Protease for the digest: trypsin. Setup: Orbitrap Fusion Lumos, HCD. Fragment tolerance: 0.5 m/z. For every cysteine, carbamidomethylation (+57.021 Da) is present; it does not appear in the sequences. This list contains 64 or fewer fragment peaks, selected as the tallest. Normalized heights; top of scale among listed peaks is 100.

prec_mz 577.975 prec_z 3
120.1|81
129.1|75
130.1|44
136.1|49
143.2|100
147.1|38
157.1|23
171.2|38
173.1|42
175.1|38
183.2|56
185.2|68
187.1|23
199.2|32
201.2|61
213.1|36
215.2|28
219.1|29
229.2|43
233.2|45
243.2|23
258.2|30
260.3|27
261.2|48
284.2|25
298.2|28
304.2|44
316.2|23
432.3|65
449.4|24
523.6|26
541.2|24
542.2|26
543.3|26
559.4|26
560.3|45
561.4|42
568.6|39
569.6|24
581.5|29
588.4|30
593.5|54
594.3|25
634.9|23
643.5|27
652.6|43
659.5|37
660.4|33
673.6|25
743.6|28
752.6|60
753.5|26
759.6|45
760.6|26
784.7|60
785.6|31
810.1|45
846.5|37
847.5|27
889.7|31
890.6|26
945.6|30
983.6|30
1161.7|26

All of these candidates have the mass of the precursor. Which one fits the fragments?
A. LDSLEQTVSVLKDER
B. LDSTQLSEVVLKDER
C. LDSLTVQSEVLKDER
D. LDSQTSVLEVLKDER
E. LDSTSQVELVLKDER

The answer is A.

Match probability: 0.99
Peak assignments:
- a2, 201.2
- y13 2+, 752.6
- b11 2+, 593.5
- y14 2+, 810.1
- y6, 759.6
- y2, 304.2
- b2, 229.2
- y11 2+, 652.6
- y1, 175.1
- y7, 846.5
- y8, 945.6
- b3-H2O, 298.2
- y13-H2O 2+, 743.6
- y11-H2O 2+ or y5-NH3, 643.5
- y6 isotope, 760.6
- y1-H2O, 157.1
- b3, 316.2